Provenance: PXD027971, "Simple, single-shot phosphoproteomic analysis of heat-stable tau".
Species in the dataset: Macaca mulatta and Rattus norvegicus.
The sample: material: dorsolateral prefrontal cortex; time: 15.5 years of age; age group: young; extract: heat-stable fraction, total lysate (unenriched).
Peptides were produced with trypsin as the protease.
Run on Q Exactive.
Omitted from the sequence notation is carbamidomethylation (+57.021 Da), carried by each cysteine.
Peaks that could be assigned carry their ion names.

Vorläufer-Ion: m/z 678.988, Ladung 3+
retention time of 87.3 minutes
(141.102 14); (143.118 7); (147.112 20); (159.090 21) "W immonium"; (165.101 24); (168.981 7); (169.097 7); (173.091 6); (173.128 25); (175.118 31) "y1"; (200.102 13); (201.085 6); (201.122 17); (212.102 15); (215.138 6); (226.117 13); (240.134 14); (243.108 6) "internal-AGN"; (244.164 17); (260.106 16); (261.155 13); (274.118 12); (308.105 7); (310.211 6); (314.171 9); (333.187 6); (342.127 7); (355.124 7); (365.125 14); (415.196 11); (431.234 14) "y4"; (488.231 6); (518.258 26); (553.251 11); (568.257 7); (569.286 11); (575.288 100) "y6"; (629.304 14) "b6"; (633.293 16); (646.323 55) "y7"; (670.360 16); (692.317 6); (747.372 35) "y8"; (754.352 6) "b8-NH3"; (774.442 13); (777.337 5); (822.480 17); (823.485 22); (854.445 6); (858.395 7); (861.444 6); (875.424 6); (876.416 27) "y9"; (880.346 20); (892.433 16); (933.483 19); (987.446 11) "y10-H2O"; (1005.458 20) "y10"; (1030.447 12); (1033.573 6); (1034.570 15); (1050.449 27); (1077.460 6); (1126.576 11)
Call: WAGNSLAASTAEETAGSAQGR - good, 90%
Molecular formula: C83H131N27O33
Calculated monoisotopic mass: 2033.9403 Da
Intensity explained: 35%
Protein match: Laminin subunit beta-2 (LAMB2, I0FRM8)
Taxon: Macaca mulatta